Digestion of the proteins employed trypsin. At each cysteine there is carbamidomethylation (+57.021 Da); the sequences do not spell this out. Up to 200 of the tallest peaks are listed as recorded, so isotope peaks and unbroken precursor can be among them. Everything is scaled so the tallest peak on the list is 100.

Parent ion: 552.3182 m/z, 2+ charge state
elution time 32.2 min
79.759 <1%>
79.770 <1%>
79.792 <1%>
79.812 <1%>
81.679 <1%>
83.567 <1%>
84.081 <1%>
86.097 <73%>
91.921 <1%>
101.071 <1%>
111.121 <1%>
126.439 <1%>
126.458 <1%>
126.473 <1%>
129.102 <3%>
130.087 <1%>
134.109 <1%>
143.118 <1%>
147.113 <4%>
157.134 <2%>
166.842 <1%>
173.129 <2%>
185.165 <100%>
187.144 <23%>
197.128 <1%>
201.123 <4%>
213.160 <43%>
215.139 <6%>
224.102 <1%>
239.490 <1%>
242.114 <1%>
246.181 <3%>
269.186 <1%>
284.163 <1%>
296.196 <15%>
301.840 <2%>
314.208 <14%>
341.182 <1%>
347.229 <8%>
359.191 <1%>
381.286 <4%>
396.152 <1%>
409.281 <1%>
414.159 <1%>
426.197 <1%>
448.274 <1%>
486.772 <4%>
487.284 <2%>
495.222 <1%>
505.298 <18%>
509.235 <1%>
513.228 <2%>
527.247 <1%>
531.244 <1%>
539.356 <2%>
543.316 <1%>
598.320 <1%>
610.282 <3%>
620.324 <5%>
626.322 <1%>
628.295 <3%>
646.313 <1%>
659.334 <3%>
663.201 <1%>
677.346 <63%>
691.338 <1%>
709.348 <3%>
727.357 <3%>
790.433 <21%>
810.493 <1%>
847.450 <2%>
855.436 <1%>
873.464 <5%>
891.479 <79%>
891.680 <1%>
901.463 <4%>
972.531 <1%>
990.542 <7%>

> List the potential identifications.
#1 IVTLGDGTTVK, confident, 99%

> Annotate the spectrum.
84.081,K-NH3 immonium
86.097,L/I immonium
129.102,y1-H2O
130.087,y1-NH3
147.113,y1
173.129,internal VT-CO
185.165,a2
187.144,internal TL-CO
197.128,internal TL-H2O
201.123,internal VT
213.160,b2
215.139,internal TL
246.181,y2
296.196,b3-H2O
314.208,b3
347.229,y3
359.191,internal GTTV
409.281,b4-H2O
448.274,y4
486.772,y10-H2O^2
487.284,y5-H2O
505.298,y5
543.316,prec-H2O^2
620.324,y6
659.334,y7-H2O
677.346,y7
790.433,y8
873.464,y9-H2O
891.479,y9
972.531,y10-H2O
990.542,y10

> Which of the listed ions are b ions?
b2 and b3.

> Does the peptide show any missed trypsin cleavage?
None were missed.